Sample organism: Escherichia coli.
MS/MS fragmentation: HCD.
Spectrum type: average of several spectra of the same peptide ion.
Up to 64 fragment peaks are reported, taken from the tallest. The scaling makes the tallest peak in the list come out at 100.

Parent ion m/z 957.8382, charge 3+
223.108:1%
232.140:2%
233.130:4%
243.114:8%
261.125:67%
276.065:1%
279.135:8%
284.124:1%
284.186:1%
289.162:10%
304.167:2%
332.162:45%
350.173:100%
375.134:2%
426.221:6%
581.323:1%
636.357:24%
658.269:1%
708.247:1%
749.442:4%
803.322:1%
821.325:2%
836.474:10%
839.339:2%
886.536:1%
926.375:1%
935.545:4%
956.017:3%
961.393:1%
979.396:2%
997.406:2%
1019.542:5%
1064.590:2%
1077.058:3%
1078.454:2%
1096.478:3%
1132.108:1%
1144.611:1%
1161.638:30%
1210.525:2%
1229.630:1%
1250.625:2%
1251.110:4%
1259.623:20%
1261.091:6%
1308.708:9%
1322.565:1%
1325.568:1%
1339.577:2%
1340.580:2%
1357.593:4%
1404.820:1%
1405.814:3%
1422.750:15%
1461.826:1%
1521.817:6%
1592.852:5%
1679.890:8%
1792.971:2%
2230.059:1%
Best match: LIKYSDNGSTLSAVNFPEVSLPLHGGR
Certainty: firm, 99%
Alternatives: none found
Modifications: none
Calculated mass: 2870.4927 Da
Intensity explained: 31%
Backbone bonds with an ion: 16 of 26
Taxon: Escherichia coli
Order not fixed by the main ion series: L1-N7, G8-T10, P22-L23, G26-R27
What each peak is: 232.140 y2, 289.162 y3, 426.221 y4, 581.323 y11^2, 636.357 y6, 749.442 y7, 836.474 y8, 935.545 y9, 1019.542 y20^2, 1064.590 y10, 1144.611 y11-NH3, 1161.638 y11, 1308.708 y12, 1422.750 y13, 1521.817 y14, 1592.852 y15, 1679.890 y16, 1792.971 y17